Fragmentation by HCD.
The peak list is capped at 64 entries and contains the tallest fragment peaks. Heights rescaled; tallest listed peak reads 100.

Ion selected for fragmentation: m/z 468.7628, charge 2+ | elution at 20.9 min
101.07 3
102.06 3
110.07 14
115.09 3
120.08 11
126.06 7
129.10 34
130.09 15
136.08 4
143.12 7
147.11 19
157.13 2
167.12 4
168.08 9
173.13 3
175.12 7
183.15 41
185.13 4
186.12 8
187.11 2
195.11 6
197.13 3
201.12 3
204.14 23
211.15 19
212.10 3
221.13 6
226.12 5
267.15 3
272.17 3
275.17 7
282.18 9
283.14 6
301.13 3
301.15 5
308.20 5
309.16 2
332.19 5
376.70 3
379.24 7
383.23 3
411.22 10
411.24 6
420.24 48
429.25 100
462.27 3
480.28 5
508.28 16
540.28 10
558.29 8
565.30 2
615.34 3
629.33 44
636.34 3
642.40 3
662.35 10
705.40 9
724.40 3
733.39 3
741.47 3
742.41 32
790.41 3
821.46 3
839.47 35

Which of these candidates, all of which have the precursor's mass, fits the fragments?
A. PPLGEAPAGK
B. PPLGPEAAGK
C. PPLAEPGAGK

Best fit: C
Counting the matched b and y ions gives 13 for A, 13 for B and 17 for C.

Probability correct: 99%
Peak identities: [(102.06, "imm. E"), (129.10, "y(1)-H2O"), (130.09, "y(1)-NH3"), (147.11, "y(1)"), (157.13, "int(LA-CO)"), (167.12, "a(2)"), (183.15, "int(PL-CO)"), (185.13, "int(LA)"), (186.12, "y(2)-H2O"), (187.11, "y(2)-NH3"), (195.11, "b(2)"), (204.14, "y(2)"), (211.15, "int(PL)"), (226.12, "int(PGA)"), (275.17, "y(3)"), (282.18, "int(PLA)"), (283.14, "int(PGAG)"), (308.20, "b(3)"), (332.19, "y(4)"), (379.24, "b(4)"), (420.24, "y(9)^2"), (429.25, "y(5)"), (480.28, "a(5)"), (508.28, "b(5)"), (540.28, "y(6)-H2O"), (558.29, "y(6)"), (565.30, "int(PLAEPG)"), (629.33, "y(7)"), (662.35, "b(7)"), (705.40, "a(8)"), (724.40, "y(8)-H2O"), (733.39, "b(8)"), (742.41, "y(8)"), (790.41, "b(9)"), (821.46, "y(9)-H2O"), (839.47, "y(9)")]